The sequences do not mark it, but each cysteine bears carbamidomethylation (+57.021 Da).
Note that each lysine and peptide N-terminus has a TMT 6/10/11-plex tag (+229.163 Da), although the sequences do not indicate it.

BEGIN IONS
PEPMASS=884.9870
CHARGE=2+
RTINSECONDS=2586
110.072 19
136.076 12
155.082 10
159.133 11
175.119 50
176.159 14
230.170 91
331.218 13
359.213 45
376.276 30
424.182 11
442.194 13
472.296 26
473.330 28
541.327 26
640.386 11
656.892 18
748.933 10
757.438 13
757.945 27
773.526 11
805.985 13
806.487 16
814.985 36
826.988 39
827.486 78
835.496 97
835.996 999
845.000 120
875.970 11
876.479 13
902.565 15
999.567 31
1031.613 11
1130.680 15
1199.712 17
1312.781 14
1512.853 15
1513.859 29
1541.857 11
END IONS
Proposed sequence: ELS[Phospho]VEEQIKR
ID confidence: 99%
Runners-up: none in contention
Modified residues: phosphorylation on S3
Calculated monoisotopic mass: 1767.9538 Da
Error: +3.2 ppm
Bond coverage: 7 of 9
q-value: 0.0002
Protein: LIM domain and actin-binding protein 1 (Lima1, Q9ERG0)
Location: 733-742
Organism: Mus musculus
Order not fixed by the main ion series: Q7-K9
Fragment assignments: 175.12 (y1+); 773.53 (y4+); 902.57 (y5+); 1031.61 (y6+); 1130.68 (y7+); 359.21 (b1+); 472.30 (b2+); 1199.71 (y8-H3PO4+); 1312.78 (y9-H3PO4+); 656.89 (y9-H3PO4++); 541.33 (b3-H3PO4+); 640.39 (b4-H3PO4+); 748.93 (b9-H3PO4++); 331.22 (a1+); 836.00 (prec-H3PO4++); 875.97 (prec-H2O++); 876.48 (prec-NH3++); 230.17 (tag ion)

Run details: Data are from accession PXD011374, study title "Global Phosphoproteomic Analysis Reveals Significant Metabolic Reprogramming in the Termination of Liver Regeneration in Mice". The sample under study is from Mus musculus. Recorded for this sample: material: liver; extract: phosphopeptides (IMAC enrichment). The proteins underwent trypsin digestion. MS instrument: Q Exactive Plus | fragmentation: HCD.